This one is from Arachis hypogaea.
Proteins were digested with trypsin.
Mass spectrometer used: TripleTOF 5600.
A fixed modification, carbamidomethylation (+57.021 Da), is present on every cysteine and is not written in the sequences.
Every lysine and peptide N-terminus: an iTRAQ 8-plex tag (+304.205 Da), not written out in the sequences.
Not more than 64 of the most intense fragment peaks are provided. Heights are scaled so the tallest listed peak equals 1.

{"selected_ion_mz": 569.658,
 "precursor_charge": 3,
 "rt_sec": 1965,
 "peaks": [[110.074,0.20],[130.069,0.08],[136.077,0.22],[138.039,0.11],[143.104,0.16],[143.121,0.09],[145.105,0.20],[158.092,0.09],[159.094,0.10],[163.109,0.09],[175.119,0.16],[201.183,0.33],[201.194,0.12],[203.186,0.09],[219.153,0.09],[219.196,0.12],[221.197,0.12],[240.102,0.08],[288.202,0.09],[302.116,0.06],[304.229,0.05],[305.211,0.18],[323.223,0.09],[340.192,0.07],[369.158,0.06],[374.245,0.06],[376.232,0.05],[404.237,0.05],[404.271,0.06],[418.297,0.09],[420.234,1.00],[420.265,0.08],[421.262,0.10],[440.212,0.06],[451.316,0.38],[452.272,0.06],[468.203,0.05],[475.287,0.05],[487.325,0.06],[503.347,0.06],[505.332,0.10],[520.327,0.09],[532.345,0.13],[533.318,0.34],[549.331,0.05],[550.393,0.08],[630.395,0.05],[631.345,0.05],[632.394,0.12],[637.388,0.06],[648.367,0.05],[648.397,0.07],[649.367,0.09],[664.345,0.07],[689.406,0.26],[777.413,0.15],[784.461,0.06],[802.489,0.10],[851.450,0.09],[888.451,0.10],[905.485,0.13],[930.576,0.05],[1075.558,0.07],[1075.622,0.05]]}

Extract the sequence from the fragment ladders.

The neutral mass calculated from the precursor m/z 569.658 and charge 3+ is 1705.952 Da.

y ions in order from the C-terminus, measured from water plus a proton (19.018):
y1 175.119: +156.101 = R
y3 421.262: +246.143 = a gap that could be F + V
y4 520.327: +99.065 = V
y5 648.367: +128.040 = Q
y6 777.413: +129.046 = E
y7 905.485: +128.072 = Q
Beyond the last y ion, up to the whole peptide (MH+): 801.47 = an unassigned stretch

Stepping through the b ions from the N-terminus, beginning from a proton (1.007):
b1 420.234: +419.227 = D with the terminal +304.21
b2 533.318: +113.084 = L/I
b3 632.394: +99.076 = V
b4 689.406: +57.012 = G
b5 802.489: +113.083 = L/I

Combined: DLVGLQEQV[246.143]R. These steps give only the mass of each gap. Leu and Ile weigh the same, so both are written L.

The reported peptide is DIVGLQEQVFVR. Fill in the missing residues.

246.143 = FV (calculated 246.137)
The peptide's calculated mass is 1705.967 Da.

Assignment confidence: 99%
Interpreted peaks: 420.234 [b1]; 533.318 [b2]; 689.406 [b4]; 305.211 [tag ion]; 175.119 [y1]; 777.413 [y6]; 905.485 [y7]; 632.394 [b3]; 802.489 [b5]; 888.451 [y7-NH3]; 421.262 [y3]; 505.332 [a2]; 158.092 [y1-NH3]; 520.327 [y4]; 404.237 [y3-NH3]; 631.345 [y5-NH3]; 648.367 [y5]